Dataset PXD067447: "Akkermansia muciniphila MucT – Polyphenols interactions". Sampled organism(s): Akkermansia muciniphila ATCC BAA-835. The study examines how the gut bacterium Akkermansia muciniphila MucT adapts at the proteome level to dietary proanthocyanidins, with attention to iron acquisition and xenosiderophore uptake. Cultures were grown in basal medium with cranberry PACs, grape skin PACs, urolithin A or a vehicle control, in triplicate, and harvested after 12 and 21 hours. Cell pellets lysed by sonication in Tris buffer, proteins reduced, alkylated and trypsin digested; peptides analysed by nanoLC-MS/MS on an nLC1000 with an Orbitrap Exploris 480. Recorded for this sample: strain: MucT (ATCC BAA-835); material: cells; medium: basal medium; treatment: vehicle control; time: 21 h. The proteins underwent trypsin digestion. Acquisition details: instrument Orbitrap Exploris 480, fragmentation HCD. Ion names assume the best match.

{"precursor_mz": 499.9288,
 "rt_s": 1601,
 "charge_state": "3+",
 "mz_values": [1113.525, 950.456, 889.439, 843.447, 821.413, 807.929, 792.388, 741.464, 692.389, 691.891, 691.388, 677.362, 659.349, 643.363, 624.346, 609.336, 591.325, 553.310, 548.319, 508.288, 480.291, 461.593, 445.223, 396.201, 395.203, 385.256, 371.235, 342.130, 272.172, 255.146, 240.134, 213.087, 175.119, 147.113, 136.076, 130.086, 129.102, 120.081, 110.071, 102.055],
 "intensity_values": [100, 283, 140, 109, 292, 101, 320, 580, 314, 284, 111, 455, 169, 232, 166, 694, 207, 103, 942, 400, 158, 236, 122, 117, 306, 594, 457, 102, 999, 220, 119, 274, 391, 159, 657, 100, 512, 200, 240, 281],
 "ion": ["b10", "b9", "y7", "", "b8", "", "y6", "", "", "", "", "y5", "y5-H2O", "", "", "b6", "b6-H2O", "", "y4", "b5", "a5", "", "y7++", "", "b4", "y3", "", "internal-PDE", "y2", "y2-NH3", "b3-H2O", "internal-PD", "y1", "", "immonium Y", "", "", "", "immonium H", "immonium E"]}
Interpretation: TGVHITPDEYIPR
Estimated probability: 99%
Mass error: +1.5 ppm
Intensity explained: 69%
Organism: Akkermansia muciniphila
Observed mass: 1496.765 Da
Order not shown by the fragments: T1-H4